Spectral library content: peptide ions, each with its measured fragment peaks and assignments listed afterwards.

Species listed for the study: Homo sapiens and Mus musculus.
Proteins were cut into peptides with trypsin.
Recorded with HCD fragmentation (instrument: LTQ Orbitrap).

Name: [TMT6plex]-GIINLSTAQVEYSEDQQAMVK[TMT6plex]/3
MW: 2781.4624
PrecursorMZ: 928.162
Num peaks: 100
110.0709 17
120.0805 5
136.0753 19 imm. Y
159.0911 21
166.0606 5
171.0758 7 internal ST-H2O
173.0914 6 internal TA
173.1490 5
175.1183 8
178.3453 32
178.3519 36
183.1121 6
189.0863 5 internal ST
199.0705 6 internal SE-H2O
200.1022 12 internal AQ
200.1387 6 internal IN-CO
207.1233 9
217.0810 11 internal SE
227.0654 5
228.1336 6 internal IN
229.1175 8 internal VE
230.1695 61 intact tag
230.1760 5
235.1182 24
240.0969 8
244.0921 12 internal DQ
248.1802 8
255.0968 5
287.1909 10 b_1
301.1499 5 internal TAQ
311.1338 5
314.2045 5
315.2586 5
332.1079 7 internal SED
343.2536 11
355.1241 10
362.1338 5
370.7468 13
372.1506 7 internal DQQ
372.2805 12 a_2
376.2752 88 y_1
396.7441 5
399.1653 6
400.2755 32 b_2
405.2572 7
446.7753 12
455.7812 7
456.2830 9
456.3372 5
459.1858 5
464.2698 5
475.3437 45 y_2
485.3641 5 a_3
491.2998 9
502.2723 10
506.7926 8
513.3596 31 b_3
562.3085 10
565.3171 8
585.3800 12
588.2267 5
606.3843 39 y_3
613.8663 5
627.4018 100 b_4
631.3155 9
635.8419 7
671.2644 7
677.4205 41 y_4
698.4633 10
712.4907 13 a_5
740.4856 46 b_5
744.3972 13
788.4515 6 y_5-NH3
799.5223 5 a_6
805.4792 12 y_5
809.5072 18 b_6-H2O
827.5171 31 b_6
830.4995 5
858.4928 20
900.5689 5
910.5540 21 b_7-H2O
916.5112 10 y_6-NH3
933.5359 7 y_6
937.4761 5
945.9879 8
978.5088 20
981.5905 9 b_8-H2O
999.6017 22 b_8
1010.0209 6
1016.6299 7
1048.5651 6 y_7
1099.6653 5 a_9
1109.5503 6
1123.6104 7
1127.6600 29 b_9
1226.7267 9 b_10
1264.6367 7 y_9
1270.6743 7
1291.6404 5
1355.7694 10 b_11
Confidence: 0.99

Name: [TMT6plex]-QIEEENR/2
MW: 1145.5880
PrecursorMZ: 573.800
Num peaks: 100
112.0869 13 imm. R-NH3
113.0709 3
115.0866 5
116.0706 6
157.0719 6
157.1083 3 y_1-H2O
158.0923 25 y_1-NH3
171.0762 3
173.1494 10
175.1188 77 y_1
175.1561 4
176.1595 5
178.3470 4
184.0716 3
186.1528 8
188.1594 8
195.0762 5
196.0602 3
196.0714 3
200.1026 5
201.0997 4
203.1127 6
204.1098 7
212.1027 7
213.0867 10
215.1388 4 internal IE-CO
222.1625 3
226.0821 4 internal EN-H2O
227.0660 3
230.1134 3
230.1701 69 intact tag
231.0974 4 internal EE-CO
237.0979 3
238.0820 11
241.0817 15 internal EE-H2O
243.1337 10 internal IE
244.0927 3 internal EN
247.1966 8
248.1806 3
254.1245 5
255.1085 22
259.0923 11 internal EE
272.1351 47 y_2-NH3
289.1617 98 y_2
323.1349 5
324.1190 5
330.2339 36 a_1
331.2179 6
352.1139 3
354.1659 3 internal IEE-H2O
355.1249 3
358.2289 100 b_1
366.1408 12
370.1245 4 internal EEE-H2O
372.1765 7 internal IEE
383.1672 5
384.1512 5
388.1348 3 internal EEE
400.1935 4 y_3-H2O
401.1777 7 y_3-NH3
418.2043 30 y_3
443.3181 16 a_2
471.3130 56 b_2
495.1831 4
501.2191 3 internal IEEE
512.2098 3
515.3029 3
529.2361 3 y_4-H2O
530.2201 6 y_4-NH3
547.2468 34 y_4
556.7751 3
564.7952 4 prec-H2O++
565.2877 19 prec-NH3++
583.3295 3 b_3-NH3
600.3555 80 b_3
658.2786 4 y_5-H2O
659.2631 5 y_5-NH3
676.2889 18 y_5
701.4029 25 a_4
711.3877 3 b_4-H2O
729.3979 75 b_4
772.3464 5 y_6-NH3
789.3730 37 y_6
812.4356 3
830.4453 22 a_5
840.4297 3 b_5-H2O
858.4401 40 b_5
875.4675 4
899.4204 6
900.4053 9
917.4309 15
927.4615 4
944.4845 3
957.4272 3
971.4427 14
974.4523 21
988.4681 35
989.4684 67
991.4783 57
992.4754 62
Confidence: 0.90
Other possibilities: [TMT6plex]-QLEEENR [0.10]

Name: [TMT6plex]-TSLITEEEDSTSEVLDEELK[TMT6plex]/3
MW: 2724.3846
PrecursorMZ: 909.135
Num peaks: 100
110.0710 5
120.0806 5
136.0752 5
153.0655 5
171.0759 14 internal ST-H2O
175.1557 4
176.1592 6
178.3489 27
183.1123 4 internal SL-H2O
185.1643 4
188.1591 5
189.0865 5 internal ST
197.1278 4
199.0707 9 internal SE-H2O
201.1228 8 internal SL
203.0655 7 internal DS
203.1020 4 internal TE-CO
213.0862 11 internal TE-H2O
217.0812 19 internal SE
227.0656 8 internal ED-H2O
229.1176 9 internal EV
230.0652 12
230.1697 70 intact tag
231.0969 17 internal TE
240.0971 7
241.0813 26 internal EE-H2O
243.1334 5 internal EL
245.0762 12 internal ED
248.1801 6
258.1080 4
259.0918 24 internal EE
268.0923 5
286.1028 5
287.0867 21
296.0868 5
300.1182 6
314.0975 6
316.1497 4 internal SEV
331.2174 10 b_1
356.1080 11 internal EED-H2O
358.1238 14
360.1395 10 internal TEE
364.2307 14
369.1400 4
370.1240 4
373.2357 4
374.1189 11 internal EED
376.2754 99 y_1
400.1709 6
418.2496 22 b_2
428.7516 13
445.2603 4
457.1924 6
473.3273 6
489.3593 65 y_2
502.7791 4
503.3383 13 a_3
513.3237 6 b_3-H2O
531.3336 73 b_3
544.3279 6
586.1990 4
588.4272 7
600.3908 6 y_3-H2O
604.2086 7
616.4223 10 a_4
618.4014 27 y_3
644.4170 100 b_4
663.3840 4
673.3705 9
685.4073 5
701.4373 5
701.5120 6
702.5143 6
727.4540 17 b_5-H2O
729.4335 9 y_4-H2O
742.3918 6
745.4644 52 b_5
747.4442 30 y_4
760.4019 12
814.4501 9
846.5100 10 a_6
856.4946 12 b_6-H2O
862.4702 45 y_5
873.4861 6
874.5059 56 b_6
927.5345 4
957.5430 4 y_6-H2O
975.5544 44 y_6
985.5370 4 b_7-H2O
1003.5488 44 b_7
1074.6226 11 y_7
1118.6039 6
1119.6057 9
1132.5907 20 b_8
1229.6093 4 b_9-H2O
1247.6172 32 b_9
1291.6946 4
1316.6377 6 b_10-H2O
1317.6421 7 b_10-H2O 13C
1334.6483 8 b_10
Confidence: 0.99

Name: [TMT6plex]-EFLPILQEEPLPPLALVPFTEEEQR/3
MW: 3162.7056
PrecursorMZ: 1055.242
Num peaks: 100
167.1174 4 internal PP-CO
175.1185 11 y_1
178.3436 2
178.3501 21
183.1489 23 internal LP-CO
185.1281 3 internal LA
195.0760 2
195.1123 7 internal PP
211.1436 21 internal LP
212.1022 2
213.0862 3 internal TE-H2O
217.1331 6 internal PF-CO
227.1022 3 internal EP
230.1132 3 internal QE-CO
230.1696 8 intact tag
231.0972 3 internal TE
240.0973 5 internal QE-H2O
241.0813 9 internal EE-H2O
242.1494 9 internal LQ
245.1280 6 internal PF
258.1079 9 internal QE
259.0920 6 internal EE
269.1235 2
280.2014 3
282.1806 24 internal PLA
286.1504 3 y_2-NH3
298.2126 2 internal LAL
303.1769 16 y_2
308.1964 20 internal PLP
324.2275 4 internal LPI
328.1649 3 internal PFT-H2O
331.2176 5 a_1
338.1336 2 internal EEP-H2O
346.1754 4 internal PFT
351.2383 9
354.1651 2
356.1440 2 internal EEP
358.7120 7
359.2123 26 b_1
360.1393 3 internal TEE
367.2697 7
369.1400 6 internal QEE-H2O
370.1240 2
371.1917 5 internal LQE
379.2332 39 internal PPLA
387.1504 5 internal QEE
395.2645 8 internal PLAL
432.2191 7 y_3
452.2863 3 internal PILQ
457.2076 3
464.3221 16
466.1913 2
475.2172 2 internal PFTE
478.2856 10 a_2
492.3170 22 internal PPLAL
506.2803 54 b_2
561.2609 10 y_4
563.3895 9
581.3273 3 internal PILQE
591.3716 13 a_3
604.2595 4 internal PFTEE
619.3635 100 b_3
672.4260 2
690.3024 4 y_5
710.3667 2 internal PILQEE
715.2902 2
716.4161 15 b_4
733.3010 3 internal PFTEEE
791.3509 4 y_6
801.5043 13 a_5
813.4272 2 y_14++
813.9301 4 y_14++ 13C
829.4994 71 b_5
861.3618 2
914.5881 4 a_6
938.4192 4 y_7
942.5829 27 b_6
959.6110 4
1017.4601 2 y_8-H2O
1018.4476 7 y_8-NH3
1035.4706 72 y_8
1070.6407 9 b_7
1134.5377 13 y_9
1199.6837 6 b_8
1200.6859 7 b_8 13C
1247.6196 10 y_10
1318.6583 9 y_11
1328.7235 10 b_9
1425.7719 3 b_10
1431.7423 3 y_12
1432.7437 4 y_12 13C
1528.7938 9 y_13
1529.7970 10 y_13 13C
1538.8567 2 b_11
1539.8604 2 b_11 13C
1608.8363 5
1625.8451 18 y_14
1626.8475 21 y_14 13C
1835.9751 2 y_16
1836.9841 4 y_16 13C
Confidence: 0.99

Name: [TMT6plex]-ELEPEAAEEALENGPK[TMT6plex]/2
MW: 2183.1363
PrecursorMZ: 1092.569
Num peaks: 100
173.1491 6
175.1185 2
175.1558 2
176.1591 4
178.3480 12
186.1525 4
188.1591 6
199.1071 4 internal EP-CO
201.0864 6 internal EA
227.1021 10 internal EP
229.1664 2
230.1697 86 intact tag
243.1336 3 internal LE
248.1802 4
259.0918 2 internal EE
272.1234 2 internal EAA
298.1391 15 internal PEA
301.1860 2
312.1181 2 internal AEE-H2O
313.2432 2
318.2121 2
330.1292 5 internal AEE
331.2175 31 a_1
338.1340 5
358.2092 3
359.2125 95 b_1
369.1764 7 internal PEAA
376.2755 18 y_1
383.1553 2
401.1661 5 internal EAAE
409.1711 5
444.3016 21 a_2
449.7394 3
470.2245 2
471.3126 3
472.2965 55 b_2
473.3282 40 y_2
480.2080 4
498.2185 8 internal PEAAE
512.3395 3 y_3-H2O
530.3497 45 y_3
557.3488 2
573.3441 36 a_3
583.3284 2 b_3-H2O
600.3372 2
601.3391 100 b_3
609.2507 3
609.3553 2
610.3396 5
627.2611 6 internal PEAAEE
627.3657 9 y_4-NH3
644.3923 29 y_4
670.3034 3
680.2866 2
698.2979 7
698.3915 7 b_4
755.4240 6 y_5-H2O
756.4081 5 y_5-NH3
773.4346 19 y_5
784.4039 2
799.4389 12 a_5
809.4239 2 b_5-H2O
811.3839 2
827.4339 30 b_5
869.4910 3 y_6-NH3
870.4768 7 a_6
880.4601 2 b_6-H2O
886.5181 13 y_6
898.4709 23 b_6
940.4238 3
940.5311 3 y_7-NH3
941.5159 2 a_7
957.5556 14 y_7
969.5088 15 b_7
1068.5872 3 y_8-H2O
1069.5701 3 y_8-NH3
1070.5542 2 a_8
1083.5680 2 prec-H2O++
1086.5984 7 y_8
1098.5513 14 b_8
1197.6289 2 y_9-H2O
1198.6162 2 y_9-NH3
1199.5973 4 a_9
1209.5831 2 b_9-H2O
1215.6404 5 y_9
1227.5924 22 b_9
1269.6500 2 y_10-NH3
1270.6378 2 a_10
1280.6174 3 b_10-H2O
1286.6769 7 y_10
1298.6300 15 b_10
1340.6874 2 y_11-NH3
1357.7150 5 y_11
1411.7129 6 b_11
1486.7581 2 y_12
1540.7516 4 b_12
1565.7981 2 y_13-H2O
1566.7831 4 y_13-NH3
1583.8077 10 y_13
1654.7986 3 b_13
Confidence: 0.99